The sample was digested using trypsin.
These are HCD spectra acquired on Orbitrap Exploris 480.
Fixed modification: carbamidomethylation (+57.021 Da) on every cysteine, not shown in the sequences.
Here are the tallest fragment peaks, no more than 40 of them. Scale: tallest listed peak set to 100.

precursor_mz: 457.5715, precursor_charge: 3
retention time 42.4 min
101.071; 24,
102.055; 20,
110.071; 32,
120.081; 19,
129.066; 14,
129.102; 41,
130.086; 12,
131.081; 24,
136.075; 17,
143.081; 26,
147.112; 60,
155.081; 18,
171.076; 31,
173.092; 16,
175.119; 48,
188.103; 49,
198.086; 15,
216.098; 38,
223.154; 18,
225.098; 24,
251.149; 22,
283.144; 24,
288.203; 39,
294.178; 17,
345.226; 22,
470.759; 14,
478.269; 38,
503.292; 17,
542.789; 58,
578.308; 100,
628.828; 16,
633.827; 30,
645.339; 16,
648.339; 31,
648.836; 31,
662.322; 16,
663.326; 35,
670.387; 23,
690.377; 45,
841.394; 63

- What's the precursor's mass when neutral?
  The neutral mass is 1369.693 Da, from (m/z − 1.00728) × 3.

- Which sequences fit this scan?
  NTAEERPVEIGR - almost certain, 99%

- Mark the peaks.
  175.119  y1 +R
345.226  y3 +IG
670.387  y6 +PVE
478.269  y8++ +ER
542.789  y9++ +E
578.308  y10++ +A
628.828  y11++ +T
216.098  b2 +NT
198.086  b2-H2O
188.103  a2
102.055  immonium E

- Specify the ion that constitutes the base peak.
  At m/z 578.308: y10++, corresponding to the last 10 residues (AEERPVEIGR), charge 2+.

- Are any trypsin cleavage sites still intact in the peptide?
  Zero missed sites.

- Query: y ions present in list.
  y1, y3, y6, y8, y9, y10 and y11.

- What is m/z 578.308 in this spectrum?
  The peak at m/z 578.308 is assigned to y10++, which represents the last 10 residues (AEERPVEIGR), charge 2+.